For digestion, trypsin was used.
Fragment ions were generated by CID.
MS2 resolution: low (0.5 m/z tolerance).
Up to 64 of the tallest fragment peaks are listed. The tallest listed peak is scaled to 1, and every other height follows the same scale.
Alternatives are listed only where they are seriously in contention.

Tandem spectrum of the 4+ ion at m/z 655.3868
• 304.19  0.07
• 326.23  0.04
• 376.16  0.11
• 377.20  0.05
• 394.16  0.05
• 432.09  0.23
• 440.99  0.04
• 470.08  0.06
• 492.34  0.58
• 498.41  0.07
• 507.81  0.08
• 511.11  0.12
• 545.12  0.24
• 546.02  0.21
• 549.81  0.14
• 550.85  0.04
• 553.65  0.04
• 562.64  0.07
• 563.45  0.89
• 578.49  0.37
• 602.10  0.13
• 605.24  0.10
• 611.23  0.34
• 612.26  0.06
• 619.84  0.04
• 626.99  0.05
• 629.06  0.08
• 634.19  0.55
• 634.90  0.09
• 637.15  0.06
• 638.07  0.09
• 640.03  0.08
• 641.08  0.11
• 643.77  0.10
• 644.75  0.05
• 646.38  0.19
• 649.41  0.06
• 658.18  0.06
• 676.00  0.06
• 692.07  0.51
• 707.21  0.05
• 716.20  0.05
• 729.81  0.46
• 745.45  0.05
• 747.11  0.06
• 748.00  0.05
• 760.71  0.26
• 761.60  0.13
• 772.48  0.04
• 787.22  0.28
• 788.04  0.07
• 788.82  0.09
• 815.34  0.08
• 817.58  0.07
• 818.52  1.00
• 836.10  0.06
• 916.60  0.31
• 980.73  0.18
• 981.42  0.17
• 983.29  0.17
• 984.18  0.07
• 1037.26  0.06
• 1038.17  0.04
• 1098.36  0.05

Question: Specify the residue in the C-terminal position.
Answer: Arginine (R)

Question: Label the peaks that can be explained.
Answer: y2 (304.19) | y6^2 (394.16) | y3 (432.09) | y8^2 (492.34) | y4 (545.12) | y9^2 (549.81) | b6^2 (563.45) | y11^2 (634.90) | y5 (658.18) | b10^2 (760.71) | y6 (787.22) | y6 isotope (788.04) | b11^2 (818.52) | b13^2 (916.60) | b14^2 or y15-18^2 (980.73) | y8 (983.29) | y8 isotope (984.18) | y9 (1098.36)

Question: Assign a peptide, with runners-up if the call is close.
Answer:
- (tmt)-ISPIQK(tmt)PQGLDPVEILQER [almost certain, 99%]

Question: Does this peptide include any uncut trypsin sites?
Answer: None present.

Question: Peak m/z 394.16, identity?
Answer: Assignment for m/z 394.16: y6^2, i.e. the last 6 residues (EILQER), charge 2+.